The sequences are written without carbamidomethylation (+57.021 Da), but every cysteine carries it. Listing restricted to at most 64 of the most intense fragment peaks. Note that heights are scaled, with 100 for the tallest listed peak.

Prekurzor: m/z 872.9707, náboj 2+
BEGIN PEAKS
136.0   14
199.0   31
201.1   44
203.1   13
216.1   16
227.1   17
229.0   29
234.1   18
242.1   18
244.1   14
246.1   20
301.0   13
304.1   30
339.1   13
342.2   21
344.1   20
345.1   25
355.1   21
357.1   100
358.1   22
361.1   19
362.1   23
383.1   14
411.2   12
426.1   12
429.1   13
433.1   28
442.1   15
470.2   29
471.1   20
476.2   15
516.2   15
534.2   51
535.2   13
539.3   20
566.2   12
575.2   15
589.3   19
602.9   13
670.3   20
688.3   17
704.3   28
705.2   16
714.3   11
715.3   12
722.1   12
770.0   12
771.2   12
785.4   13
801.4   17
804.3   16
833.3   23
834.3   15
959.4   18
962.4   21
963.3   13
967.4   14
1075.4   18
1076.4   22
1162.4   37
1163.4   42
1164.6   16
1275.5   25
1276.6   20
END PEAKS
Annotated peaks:
201.1,a_2
216.1,y_2-H2O
229.0,b_2
234.1,y_2
339.1,b_3-H2O
344.1,y_3-H2O
345.1,y_3-NH3
357.1,b_3
358.1,b_3 13C
362.1,y_3
433.1,y_4
442.1,a_4
470.2,b_4
516.2,y_5-H2O
534.2,y_5
535.2,y_5 13C
566.2,b_5-NH3
670.3,b_6
704.3,y_7
705.2,y_7 13C
833.3,y_8
834.3,y_8 13C
962.4,y_9
963.3,y_9 13C
1075.4,y_10
1162.4,y_11
1275.5,y_12
1276.6,y_12 13C
Possible peptides: {"DLQILSLEEGITAQSK": "99%"}
Elemental formula: C75H129N19O28
Calculated monoisotopic mass: 1743.9254 Da
Precursor error: +0.8 ppm
Bond coverage: 12 of 15
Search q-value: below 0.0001
Source protein: Abortive infection protein (Tery_2182, Q113B1)
Neutral mass: 1743.927 Da
Order not shown by the fragments: D1-L2, G10-I11, S15-K16

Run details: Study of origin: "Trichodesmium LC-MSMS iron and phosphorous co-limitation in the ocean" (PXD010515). Material from Trichodesmium erythraeum IMS101 was analysed. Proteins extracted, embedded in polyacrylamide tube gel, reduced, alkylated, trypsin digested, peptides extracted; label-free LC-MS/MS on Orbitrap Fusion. Recorded for this sample: strain: IMS101. Proteins were digested with trypsin. Instrument for these spectra: Orbitrap Fusion. Fragment masses are of low resolution, good to about 0.5 m/z.